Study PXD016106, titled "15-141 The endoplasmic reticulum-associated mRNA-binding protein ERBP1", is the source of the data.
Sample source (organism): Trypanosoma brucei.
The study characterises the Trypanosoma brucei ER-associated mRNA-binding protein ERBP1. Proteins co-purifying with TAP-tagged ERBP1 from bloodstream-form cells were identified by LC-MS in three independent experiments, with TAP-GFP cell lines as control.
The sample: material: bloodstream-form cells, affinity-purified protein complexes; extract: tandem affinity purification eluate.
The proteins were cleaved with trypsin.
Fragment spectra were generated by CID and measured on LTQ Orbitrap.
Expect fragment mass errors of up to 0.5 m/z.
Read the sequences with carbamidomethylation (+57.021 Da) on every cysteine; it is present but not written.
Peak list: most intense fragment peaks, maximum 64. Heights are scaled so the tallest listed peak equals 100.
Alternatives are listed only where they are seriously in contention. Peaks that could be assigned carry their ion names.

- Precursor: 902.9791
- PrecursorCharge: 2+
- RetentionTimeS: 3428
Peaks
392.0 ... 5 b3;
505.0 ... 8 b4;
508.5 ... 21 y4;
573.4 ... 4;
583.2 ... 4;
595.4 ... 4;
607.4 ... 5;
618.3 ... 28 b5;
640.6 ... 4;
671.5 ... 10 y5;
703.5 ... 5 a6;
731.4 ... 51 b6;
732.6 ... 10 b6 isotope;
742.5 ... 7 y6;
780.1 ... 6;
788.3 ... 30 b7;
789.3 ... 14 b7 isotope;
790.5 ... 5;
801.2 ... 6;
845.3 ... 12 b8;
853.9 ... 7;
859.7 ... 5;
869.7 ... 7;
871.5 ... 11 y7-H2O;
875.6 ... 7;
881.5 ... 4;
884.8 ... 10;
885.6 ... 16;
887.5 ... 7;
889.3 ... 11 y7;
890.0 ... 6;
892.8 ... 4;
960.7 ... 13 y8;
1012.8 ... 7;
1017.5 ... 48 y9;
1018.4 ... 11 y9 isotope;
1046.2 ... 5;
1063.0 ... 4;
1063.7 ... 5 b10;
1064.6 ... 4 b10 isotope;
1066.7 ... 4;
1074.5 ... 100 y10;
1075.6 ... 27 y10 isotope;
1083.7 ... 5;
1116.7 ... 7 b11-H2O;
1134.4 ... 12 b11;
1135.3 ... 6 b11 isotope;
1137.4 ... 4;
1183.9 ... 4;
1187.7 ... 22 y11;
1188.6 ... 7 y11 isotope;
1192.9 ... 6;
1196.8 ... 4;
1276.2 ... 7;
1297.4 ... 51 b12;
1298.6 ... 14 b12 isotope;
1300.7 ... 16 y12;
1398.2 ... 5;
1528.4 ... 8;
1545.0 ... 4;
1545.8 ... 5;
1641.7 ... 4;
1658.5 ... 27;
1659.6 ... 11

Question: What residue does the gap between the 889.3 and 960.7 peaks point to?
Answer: Gap: 71.4 | Match: alanine (A) | Residue mass: 71.0

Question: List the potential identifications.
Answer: IDYLLIGGAM(+15.99)AYTFLK
P(correct): 0.99
Competing matches: n/a

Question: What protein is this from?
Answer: Phosphoglycerate kinase A (P08891), residues 323 to 338; it is shared, with other genes numbering 4.

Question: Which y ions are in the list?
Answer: y4, y5, y6, y7, y8, y9, y10, y11 and y12.

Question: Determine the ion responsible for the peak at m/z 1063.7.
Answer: m/z: 1063.7 | Ion: b10 | Description: the first 10 residues (IDYLLIGGAM), charge 1+